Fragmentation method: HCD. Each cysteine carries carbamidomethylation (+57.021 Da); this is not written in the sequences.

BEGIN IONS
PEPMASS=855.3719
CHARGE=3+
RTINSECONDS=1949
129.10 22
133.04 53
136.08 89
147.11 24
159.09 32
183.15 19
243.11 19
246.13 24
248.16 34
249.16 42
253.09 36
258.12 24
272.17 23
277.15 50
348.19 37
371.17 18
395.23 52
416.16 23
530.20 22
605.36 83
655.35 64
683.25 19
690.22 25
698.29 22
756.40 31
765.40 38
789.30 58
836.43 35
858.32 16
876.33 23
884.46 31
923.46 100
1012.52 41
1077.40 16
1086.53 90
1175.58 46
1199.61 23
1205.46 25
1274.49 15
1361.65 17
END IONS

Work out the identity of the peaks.
923.46 is y8 | 1086.53 is y9 | 136.08 is imm. Y | 605.36 is y5 | 789.30 is b6 | 133.04 is imm. C(cam) | 395.23 is y3 | 277.15 is internal LY | 249.16 is internal LY-CO | 765.40 is y6 | 253.09 is b2 | 836.43 is y7 | 248.16 is y2 | 690.22 is b5 | 1205.46 is b11 | 147.11 is y1 | 416.16 is b3 | 1199.61 is y10 | 876.33 is b7 | 530.20 is b4 | 129.10 is y1-H2O | 683.25 is b12 2+ | 243.11 is internal GGQ | 371.17 is internal CPI | 858.32 is b7-H2O | 1077.40 is b10

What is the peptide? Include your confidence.
  DHYNCVSSGGQCLYSACPIFTK, probability 99%